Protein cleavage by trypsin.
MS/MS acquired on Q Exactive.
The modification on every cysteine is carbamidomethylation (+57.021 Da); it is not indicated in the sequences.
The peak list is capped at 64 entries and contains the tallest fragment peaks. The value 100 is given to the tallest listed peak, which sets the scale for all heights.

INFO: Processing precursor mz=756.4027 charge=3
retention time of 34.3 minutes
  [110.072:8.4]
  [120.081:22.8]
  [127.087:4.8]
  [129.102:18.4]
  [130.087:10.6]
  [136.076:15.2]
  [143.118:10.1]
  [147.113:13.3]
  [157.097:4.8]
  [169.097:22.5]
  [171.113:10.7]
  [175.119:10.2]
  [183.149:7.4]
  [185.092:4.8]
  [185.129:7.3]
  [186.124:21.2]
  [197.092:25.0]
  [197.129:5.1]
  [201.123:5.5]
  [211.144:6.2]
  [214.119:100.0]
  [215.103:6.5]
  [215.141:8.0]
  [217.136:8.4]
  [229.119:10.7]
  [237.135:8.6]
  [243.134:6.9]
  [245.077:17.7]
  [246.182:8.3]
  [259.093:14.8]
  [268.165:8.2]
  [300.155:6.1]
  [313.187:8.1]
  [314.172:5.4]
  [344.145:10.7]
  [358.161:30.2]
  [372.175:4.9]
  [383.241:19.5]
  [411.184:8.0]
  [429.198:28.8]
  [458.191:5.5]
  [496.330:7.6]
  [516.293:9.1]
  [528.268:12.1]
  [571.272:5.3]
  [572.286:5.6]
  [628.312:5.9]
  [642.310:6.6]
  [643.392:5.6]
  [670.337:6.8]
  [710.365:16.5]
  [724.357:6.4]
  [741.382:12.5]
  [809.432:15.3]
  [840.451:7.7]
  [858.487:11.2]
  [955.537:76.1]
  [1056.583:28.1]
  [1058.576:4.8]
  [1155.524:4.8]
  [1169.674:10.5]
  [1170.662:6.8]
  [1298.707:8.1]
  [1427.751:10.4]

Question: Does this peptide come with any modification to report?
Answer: Nope.

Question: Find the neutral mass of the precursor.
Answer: Evaluating 3 × (m/z − 1.00728) gives 2266.186 Da.

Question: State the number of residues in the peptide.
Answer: Residues: 20.

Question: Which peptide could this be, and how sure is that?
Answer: VNVDELAVEELTPSQFLHVK - 0.99

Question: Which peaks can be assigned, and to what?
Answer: 110.072 [imm H], 120.081 [imm F], 129.102 [y1-H2O+], 130.087 [y1-NH3+], 143.118 [int AV-CO], 147.113 [y1+], 157.097 [int PS-CO], 171.113 [int AV], 185.092 [int PS], 185.129 [int LA], 186.124 [a2+], 197.092 [b2-NH3+], 197.129 [int LT-H2O], 201.123 [int VE-CO], 214.119 [b2+], 215.103 [int VD], 215.141 [int LT], 229.119 [int VE], 237.135 [int HV], 243.134 [int EL], 245.077 [int DE], 246.182 [y2+], 259.093 [int EE], 300.155 [int AVE], 313.187 [b3+], 314.172 [int ELA], 344.145 [int VDE], 358.161 [int DEL], 372.175 [int EEL], 383.241 [y3+], 411.184 [b4-NH3+], 429.198 [int DELA], 458.191 [int NVDE], 496.330 [y4+], 643.392 [y5+], 670.337 [b6+], 710.365 [int PSQFLH], 724.357 [b7-NH3+], 741.382 [b7+], 840.451 [b8+], 858.487 [y7+], 955.537 [y8+], 1056.583 [y9+], 1169.674 [y10+], 1298.707 [y11+], 1427.751 [y12+]

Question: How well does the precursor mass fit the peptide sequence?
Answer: Taking 756.4021 as the calculated m/z, the error equals +0.8 ppm.